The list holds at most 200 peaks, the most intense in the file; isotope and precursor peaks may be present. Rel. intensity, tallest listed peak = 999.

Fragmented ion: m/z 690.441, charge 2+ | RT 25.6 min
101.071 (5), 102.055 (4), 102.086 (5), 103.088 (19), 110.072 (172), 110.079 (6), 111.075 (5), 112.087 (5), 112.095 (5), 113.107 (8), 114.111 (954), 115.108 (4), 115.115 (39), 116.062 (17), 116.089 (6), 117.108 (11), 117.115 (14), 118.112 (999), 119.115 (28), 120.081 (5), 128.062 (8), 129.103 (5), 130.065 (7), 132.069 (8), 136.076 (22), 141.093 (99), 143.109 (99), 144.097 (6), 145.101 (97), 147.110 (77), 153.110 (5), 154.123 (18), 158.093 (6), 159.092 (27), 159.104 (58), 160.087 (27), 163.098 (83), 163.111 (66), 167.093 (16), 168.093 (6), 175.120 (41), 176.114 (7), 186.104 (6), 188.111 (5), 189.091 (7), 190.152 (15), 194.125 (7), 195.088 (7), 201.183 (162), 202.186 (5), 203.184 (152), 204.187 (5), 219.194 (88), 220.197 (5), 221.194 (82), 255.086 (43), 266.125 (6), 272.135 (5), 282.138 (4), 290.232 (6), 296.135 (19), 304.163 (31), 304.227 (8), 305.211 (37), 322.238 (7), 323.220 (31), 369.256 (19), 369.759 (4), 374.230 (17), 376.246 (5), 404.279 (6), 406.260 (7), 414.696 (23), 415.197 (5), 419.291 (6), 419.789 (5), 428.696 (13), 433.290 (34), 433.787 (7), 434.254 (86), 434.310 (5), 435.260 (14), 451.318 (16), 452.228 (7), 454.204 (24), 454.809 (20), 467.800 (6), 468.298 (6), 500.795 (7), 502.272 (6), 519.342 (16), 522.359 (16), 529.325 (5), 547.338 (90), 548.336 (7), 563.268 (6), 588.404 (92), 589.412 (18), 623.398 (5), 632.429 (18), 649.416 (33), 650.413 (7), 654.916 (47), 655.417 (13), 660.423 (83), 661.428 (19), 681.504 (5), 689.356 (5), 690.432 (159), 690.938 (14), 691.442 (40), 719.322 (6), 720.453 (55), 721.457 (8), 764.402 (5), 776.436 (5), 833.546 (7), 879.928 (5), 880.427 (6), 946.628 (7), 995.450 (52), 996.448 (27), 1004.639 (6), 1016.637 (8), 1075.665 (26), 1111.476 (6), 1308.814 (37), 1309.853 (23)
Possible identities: {"(itraq8)-ELLATPK(itraq8)": "highly likely, 95%"}
Mods: an iTRAQ 8-plex tag on the N-terminus and an iTRAQ 8-plex tag on K7 | Elemental formula: C49[13C]14H110N14[15N]2O17 | Backbone bonds with an ion: 5 of 6 | Measured neutral mass: 1378.867 Da | Order not shown by the fragments: T5-P6
Peak identities: 102.055 imm. E; 113.107 reporter ion; 114.111 reporter ion; 115.108 reporter ion; 115.115 reporter ion; 117.108 reporter ion; 117.115 reporter ion; 118.112 reporter ion; 119.115 reporter ion; 305.211 cleaved tag; 406.260 a1; 434.254 b1; 435.260 b1 iso1; 451.318 y1; 519.342 a2; 529.325 b2-H2O; 547.338 b2; 632.429 a3; 649.416 y3; 650.413 y3 iso1; 660.423 b3; 661.428 b3 iso1; 720.453 y4; 721.457 y4 iso1; 833.546 y5; 946.628 y6

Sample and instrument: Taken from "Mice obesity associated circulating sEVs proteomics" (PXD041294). Sample details: organism: Mus musculus; strain: C57BL/6; material: circulating small extracellular vesicles from blood; extract: ultracentrifugation-purified small extracellular vesicles, tryptic peptides; diet: control diet and high fat diet samples mixed (iTRAQ). The digestion used trypsin. Instrument | Q Exactive.